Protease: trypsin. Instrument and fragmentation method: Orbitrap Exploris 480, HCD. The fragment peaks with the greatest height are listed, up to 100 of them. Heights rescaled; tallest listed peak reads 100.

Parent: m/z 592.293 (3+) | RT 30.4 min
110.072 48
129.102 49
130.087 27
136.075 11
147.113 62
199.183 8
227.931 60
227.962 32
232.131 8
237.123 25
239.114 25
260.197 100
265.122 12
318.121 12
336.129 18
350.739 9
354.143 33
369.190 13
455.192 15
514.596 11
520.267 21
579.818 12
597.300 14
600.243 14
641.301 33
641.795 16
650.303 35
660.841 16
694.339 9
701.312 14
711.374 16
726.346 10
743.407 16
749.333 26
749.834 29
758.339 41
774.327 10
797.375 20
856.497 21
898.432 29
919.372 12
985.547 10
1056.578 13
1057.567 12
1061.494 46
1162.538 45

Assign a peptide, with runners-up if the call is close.
DTHTYTAELDRPDIK
ID confidence: near certain, 99%
Other possibilities: -

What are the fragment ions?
[(147.113, "y1"), (260.197, "y2"), (743.407, "y6"), (856.497, "y7"), (985.547, "y8"), (1056.578, "y9"), (660.841, "y11^2"), (711.374, "y12^2"), (354.143, "b3"), (455.192, "b4"), (919.372, "b8"), (758.339, "b13^2"), (129.102, "y1-H2O"), (130.087, "y1-NH3"), (520.267, "y9-NH3^2"), (336.129, "b3-H2O"), (600.243, "b5-H2O"), (749.333, "b13-H2O^2"), (749.834, "b13-NH3^2"), (237.123, "int(TY-CO)"), (239.114, "int(TH)"), (265.122, "int(TY)"), (369.190, "int(DRP)"), (110.072, "Imm-H"), (136.075, "Imm-Y")]